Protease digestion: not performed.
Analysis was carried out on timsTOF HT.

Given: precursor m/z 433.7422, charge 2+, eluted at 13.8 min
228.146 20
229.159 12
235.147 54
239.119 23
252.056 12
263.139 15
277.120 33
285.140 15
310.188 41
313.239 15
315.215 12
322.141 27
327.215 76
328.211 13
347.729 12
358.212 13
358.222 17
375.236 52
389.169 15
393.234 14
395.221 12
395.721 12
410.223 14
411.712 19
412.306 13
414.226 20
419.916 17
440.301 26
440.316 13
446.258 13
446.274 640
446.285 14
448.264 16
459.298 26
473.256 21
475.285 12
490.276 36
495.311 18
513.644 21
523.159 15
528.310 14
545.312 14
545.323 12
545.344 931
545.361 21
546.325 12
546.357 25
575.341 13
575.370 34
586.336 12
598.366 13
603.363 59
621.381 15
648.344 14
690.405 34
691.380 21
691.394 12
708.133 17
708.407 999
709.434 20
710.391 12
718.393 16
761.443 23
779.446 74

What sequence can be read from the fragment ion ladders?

Taking the precursor at m/z 433.7422 with its charge of 2+, we get a neutral mass of 865.470 Da.

y ions in order from the C-terminus, measured from water plus a proton (19.018):
y 375.236: +356.218 = residues not identified by this step
y 446.274: +71.038 = A
y 545.344: +99.070 = V
y 708.407: +163.063 = Y
y 779.446: +71.039 = A
MH+ exceeds the last y ion by 87.03, corresponding to S

b series, read from the N-terminus, starting from a proton (1.007):
b 322.141: +321.134 = residues not identified by this step
b 648.344: +326.203 = residues not identified by this step
b 761.443: +113.099 = L/I
Subtracting water and the last b ion from MH+: 87.02 = S

Across the two ladders, b 648.344 to the complement of y 375.236: 156.10 = R

So the match is SAYVARLS, and its mass works out to 865.466 Da. The masses do not tell L from I, so that choice is not read from the ladders.

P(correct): 0.99
Interpreted peaks:
375.236,y3
446.274,y4
545.344,y5
708.407,y6
779.446,y7
322.141,b3
648.344,b6
761.443,b7
358.212,y3-NH3
528.310,y5-NH3
690.405,y6-H2O
691.380,y6-NH3
228.146,int AR
235.147,int YV-CO
263.139,int YV
327.215,int VAR
440.301,int VARL
490.276,int YVAR